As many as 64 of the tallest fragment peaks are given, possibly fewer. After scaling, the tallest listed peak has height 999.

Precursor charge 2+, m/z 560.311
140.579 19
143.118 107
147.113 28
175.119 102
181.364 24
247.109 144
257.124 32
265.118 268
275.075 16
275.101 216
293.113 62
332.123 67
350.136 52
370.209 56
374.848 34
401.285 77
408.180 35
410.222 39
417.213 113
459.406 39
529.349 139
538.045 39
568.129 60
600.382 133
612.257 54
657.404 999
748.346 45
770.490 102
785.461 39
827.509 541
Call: EYGIGAQIIR (high, 90%) or EYGIGAQILR (very low, 10%)
The I/L forms fit the peaks equally well.
Mods: none; Formula: C50H82N14O15; Explained intensity: 77%; Bonds covered: 7 of 9; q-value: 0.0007; Residues whose order the peaks leave open: E1-Y2
Peak identities for the leading candidate: 657.404 is y(6) | 827.509 is y(8) | 265.118 is a(2) | 275.101 is b(2)-H2O | 529.349 is y(4) | 600.382 is y(5) | 770.490 is y(7) | 175.119 is y(1) | 401.285 is y(3) | 332.123 is b(3)-H2O | 293.113 is b(2) | 370.209 is internal IGAQ | 350.136 is b(3) | 257.124 is internal GAQ

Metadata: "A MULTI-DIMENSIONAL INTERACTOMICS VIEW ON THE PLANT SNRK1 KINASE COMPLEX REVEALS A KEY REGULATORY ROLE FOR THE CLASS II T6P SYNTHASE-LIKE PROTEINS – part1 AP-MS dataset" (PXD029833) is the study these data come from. Species of origin: Arabidopsis thaliana. Digestion: trypsin.